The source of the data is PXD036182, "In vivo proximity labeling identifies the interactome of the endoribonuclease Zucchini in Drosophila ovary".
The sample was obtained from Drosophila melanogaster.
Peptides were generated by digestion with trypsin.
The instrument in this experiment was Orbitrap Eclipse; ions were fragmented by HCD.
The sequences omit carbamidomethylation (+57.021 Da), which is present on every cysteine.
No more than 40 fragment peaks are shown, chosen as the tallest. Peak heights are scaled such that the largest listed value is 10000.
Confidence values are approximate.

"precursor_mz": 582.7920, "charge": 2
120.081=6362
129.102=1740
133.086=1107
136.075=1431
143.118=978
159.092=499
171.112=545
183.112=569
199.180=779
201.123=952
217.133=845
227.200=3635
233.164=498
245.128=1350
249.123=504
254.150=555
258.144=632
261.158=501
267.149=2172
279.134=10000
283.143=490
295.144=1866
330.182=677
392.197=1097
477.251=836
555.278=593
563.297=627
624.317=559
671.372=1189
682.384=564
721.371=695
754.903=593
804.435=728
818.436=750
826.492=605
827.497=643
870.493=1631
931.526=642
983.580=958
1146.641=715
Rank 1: FFVTFPFPY
Certainty: 40%
Fragment ions: 120.08 -> imm(F), 136.08 -> imm(Y), 183.11 -> internal VT-H2O, 201.12 -> internal VT, 217.13 -> internal FP-CO, 245.13 -> internal FP, 249.12 -> internal TF, 267.15 -> a2+, 279.13 -> y2+, 295.14 -> b2+, 392.20 -> internal FPF, 477.25 -> b4-H2O+, 624.32 -> b5-H2O+, 721.37 -> b6-H2O+